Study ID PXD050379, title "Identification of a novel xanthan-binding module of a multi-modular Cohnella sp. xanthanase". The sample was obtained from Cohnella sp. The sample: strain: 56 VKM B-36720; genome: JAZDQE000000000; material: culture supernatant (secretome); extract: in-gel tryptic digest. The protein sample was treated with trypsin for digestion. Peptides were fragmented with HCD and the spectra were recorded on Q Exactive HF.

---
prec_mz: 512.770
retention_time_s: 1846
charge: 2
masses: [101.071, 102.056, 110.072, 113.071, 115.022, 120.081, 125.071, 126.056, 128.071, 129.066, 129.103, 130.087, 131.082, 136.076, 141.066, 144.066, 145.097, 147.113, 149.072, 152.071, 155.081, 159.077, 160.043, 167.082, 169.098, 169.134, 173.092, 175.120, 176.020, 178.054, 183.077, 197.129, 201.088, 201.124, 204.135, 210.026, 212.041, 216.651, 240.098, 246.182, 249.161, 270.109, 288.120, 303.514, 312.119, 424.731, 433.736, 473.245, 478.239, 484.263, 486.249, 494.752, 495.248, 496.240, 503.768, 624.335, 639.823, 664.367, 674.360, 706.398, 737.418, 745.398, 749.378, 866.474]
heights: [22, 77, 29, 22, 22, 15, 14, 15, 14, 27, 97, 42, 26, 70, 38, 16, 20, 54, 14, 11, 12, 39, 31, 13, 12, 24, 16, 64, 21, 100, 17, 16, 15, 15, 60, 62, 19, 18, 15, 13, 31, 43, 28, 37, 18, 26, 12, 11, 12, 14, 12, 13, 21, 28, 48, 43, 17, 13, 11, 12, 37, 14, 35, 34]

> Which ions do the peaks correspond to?
147.113: y1
204.135: y2
496.240: y4
624.335: y5
737.418: y6
866.474: y7
433.736: y7++
484.263: y8++
159.077: b2
288.120: b3
129.103: y1-H2O
130.087: y1-NH3
478.239: y4-H2O
424.731: y7-H2O++
141.066: b2-H2O
270.109: b3-H2O
674.360: b6-H2O
131.082: a2
503.768: precursor-H2O++
102.056: Imm-E
136.076: Imm-Y

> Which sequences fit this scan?
#1 GTEIKYEGK (confidence 99%)

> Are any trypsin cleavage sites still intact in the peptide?
Missed cleavage count: 1; located after K5.

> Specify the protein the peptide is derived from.
Co-chaperonin GroES (groES, A0A3D9KEX3, Cohnella phaseoli), residues 71 to 79 (other genes whose proteins hold it: 1).